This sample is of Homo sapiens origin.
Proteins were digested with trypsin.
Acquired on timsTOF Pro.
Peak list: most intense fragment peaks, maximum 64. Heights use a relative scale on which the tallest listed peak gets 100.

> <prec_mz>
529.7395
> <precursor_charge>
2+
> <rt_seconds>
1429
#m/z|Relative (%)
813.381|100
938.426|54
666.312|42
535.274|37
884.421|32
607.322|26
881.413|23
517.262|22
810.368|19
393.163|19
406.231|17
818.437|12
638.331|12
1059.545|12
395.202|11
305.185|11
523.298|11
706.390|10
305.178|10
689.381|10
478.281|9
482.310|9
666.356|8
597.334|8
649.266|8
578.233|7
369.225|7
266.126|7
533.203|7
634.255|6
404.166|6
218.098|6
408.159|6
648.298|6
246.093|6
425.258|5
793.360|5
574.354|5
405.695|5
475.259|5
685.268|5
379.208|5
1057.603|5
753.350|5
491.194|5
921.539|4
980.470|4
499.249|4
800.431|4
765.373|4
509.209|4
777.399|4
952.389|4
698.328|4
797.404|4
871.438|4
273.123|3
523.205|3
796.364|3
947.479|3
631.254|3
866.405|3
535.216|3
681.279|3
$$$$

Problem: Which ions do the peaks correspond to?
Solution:
y3: 305.19
y4: 406.23
y5: 535.27
y6: 666.31
y7: 813.38
y8: 884.42
b2: 246.09
b3: 393.16
y5-H2O: 517.26
y6-H2O: 648.30
y7-NH3: 796.36
y8-H2O: 866.41
a2: 218.10
internal FME: 408.16
internal FMET: 509.21

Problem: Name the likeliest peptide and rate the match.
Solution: C(pam)AFMETSAK (confidence 99%)

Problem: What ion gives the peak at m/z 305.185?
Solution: mz=305.185; ion=y3; description=the last 3 residues (SAK), charge 1+

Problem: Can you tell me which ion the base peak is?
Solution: Assignment for m/z 813.381: y7, i.e. the last 7 residues (FMETSAK), charge 1+.

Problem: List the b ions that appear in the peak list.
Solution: b2 and b3.